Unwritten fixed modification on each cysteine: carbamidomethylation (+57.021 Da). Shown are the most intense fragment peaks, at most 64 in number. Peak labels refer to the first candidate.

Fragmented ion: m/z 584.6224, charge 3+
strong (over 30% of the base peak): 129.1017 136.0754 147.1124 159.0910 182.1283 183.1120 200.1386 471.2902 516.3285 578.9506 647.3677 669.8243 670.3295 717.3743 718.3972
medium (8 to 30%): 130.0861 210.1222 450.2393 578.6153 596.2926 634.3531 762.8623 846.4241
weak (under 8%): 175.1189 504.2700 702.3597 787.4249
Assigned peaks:
159.0910 imm. W
147.1124 y1
200.1386 a2
136.0754 imm. Y
129.1017 y1-H2O
471.2902 y5
578.9506 precursor-NH3 3+
670.3295 y11 2+ isotope
669.8243 y11 2+
596.2926 y10 2+
130.0861 y1-NH3
762.8623 y12 2+
578.6153 precursor-H2O 3+
634.3531 y6
450.2393 y8 2+
210.1222 b2-H2O
Proposed peptides:
#1 QVWFYEHQYPAGVK [0.99]
Elemental formula: C85H114N20O21
Theoretical neutral mass: 1750.8467 Da
Mass error: -0.8 ppm
Explained intensity: 58%
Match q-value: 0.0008
Taxon: Pseudomonas putida

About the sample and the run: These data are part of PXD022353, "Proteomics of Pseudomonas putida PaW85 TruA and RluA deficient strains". Origin (species): Pseudomonas putida KT2440. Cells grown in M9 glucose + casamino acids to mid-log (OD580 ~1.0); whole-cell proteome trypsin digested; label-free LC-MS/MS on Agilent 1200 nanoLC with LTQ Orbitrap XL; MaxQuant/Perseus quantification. The sample: strain: PaW85 (KT2440 isogenic); material: whole cells; genotype: wild type; medium: M9 glucose + casamino acids; time: mid-log phase. The enzyme used for digestion was trypsin. Run on LTQ Orbitrap XL.